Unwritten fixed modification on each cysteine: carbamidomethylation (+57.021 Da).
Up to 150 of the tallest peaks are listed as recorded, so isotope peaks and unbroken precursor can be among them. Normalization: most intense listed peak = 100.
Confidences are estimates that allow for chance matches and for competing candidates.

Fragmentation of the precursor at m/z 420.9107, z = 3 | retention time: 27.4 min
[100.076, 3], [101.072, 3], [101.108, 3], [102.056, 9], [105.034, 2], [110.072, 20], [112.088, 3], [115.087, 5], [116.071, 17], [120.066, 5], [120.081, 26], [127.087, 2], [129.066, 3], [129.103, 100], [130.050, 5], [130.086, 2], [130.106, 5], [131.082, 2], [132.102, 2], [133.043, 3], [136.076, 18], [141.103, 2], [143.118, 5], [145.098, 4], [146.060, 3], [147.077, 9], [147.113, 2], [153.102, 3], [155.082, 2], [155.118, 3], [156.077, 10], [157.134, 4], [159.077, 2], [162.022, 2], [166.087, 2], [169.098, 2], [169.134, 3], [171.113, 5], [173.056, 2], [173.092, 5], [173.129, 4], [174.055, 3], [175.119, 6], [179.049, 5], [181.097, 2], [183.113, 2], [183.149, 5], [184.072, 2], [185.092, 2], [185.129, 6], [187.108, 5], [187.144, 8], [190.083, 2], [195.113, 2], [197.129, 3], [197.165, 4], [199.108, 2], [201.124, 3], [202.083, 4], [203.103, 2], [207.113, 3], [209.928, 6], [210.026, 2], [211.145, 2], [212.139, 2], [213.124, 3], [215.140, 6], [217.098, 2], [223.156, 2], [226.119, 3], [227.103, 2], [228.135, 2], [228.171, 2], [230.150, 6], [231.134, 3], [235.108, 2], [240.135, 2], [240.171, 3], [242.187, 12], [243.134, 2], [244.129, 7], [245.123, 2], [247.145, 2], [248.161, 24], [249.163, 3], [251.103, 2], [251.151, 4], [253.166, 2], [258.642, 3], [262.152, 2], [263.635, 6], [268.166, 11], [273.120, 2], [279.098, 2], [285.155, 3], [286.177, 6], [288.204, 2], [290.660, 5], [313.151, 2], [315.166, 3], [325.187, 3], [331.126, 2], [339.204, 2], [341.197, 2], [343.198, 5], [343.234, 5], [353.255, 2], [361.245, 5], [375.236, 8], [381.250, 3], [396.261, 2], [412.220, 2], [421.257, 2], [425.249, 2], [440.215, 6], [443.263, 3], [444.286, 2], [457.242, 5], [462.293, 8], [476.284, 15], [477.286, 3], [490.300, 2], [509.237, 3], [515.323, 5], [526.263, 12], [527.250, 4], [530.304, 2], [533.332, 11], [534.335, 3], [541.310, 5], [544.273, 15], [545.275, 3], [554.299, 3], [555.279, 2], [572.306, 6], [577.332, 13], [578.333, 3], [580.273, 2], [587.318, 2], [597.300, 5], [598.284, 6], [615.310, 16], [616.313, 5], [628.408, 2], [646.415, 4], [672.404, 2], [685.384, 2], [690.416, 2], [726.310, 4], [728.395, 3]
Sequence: KDVNSAIATIKT - 99%
Mods: none
Theoretical neutral mass: 1259.7085 Da
Matched intensity: 31%
Bonds covered: 10 of 11
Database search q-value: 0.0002
Measured neutral mass: 1259.710 Da
Order not shown by the fragments: K1-D2
What each peak is: 101.108 -> a1, 102.056 -> y1-18, 116.071 -> y2-17(2+), 120.066 -> y1, 226.119 -> b2-18, 227.103 -> b2-17, 230.150 -> y2-18, 231.134 -> y2-17, 244.129 -> b2, 248.161 -> y2, 249.163 -> y2 isotope, 263.635 -> b5-18(2+), 268.166 -> internal IAT-18, 273.120 -> internal NSA, 286.177 -> internal IAT, 325.187 -> b3-18, 343.198 -> b3, 343.234 -> y3-18, 361.245 -> y3, 440.215 -> b4-17, 444.286 -> y4-18, 457.242 -> b4, 462.293 -> y4, 515.323 -> y5-18, 526.263 -> b5-18, 527.250 -> b5-17, 533.332 -> y5, 534.335 -> y5 isotope, 544.273 -> b5, 545.275 -> b5 isotope, 587.318 -> a6, 597.300 -> b6-18, 598.284 -> b6-17, 615.310 -> b6, 616.313 -> b6 isotope, 628.408 -> y6-18, 646.415 -> y6, 728.395 -> b7

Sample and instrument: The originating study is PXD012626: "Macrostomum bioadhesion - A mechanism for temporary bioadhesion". Sample source (organism): Macrostomum lignano. Sample details: strain: DV1; material: tail tissue; extract: deglycosylated. Protease used: Lys-N. Precursors were fragmented using HCD; instrument: Q Exactive.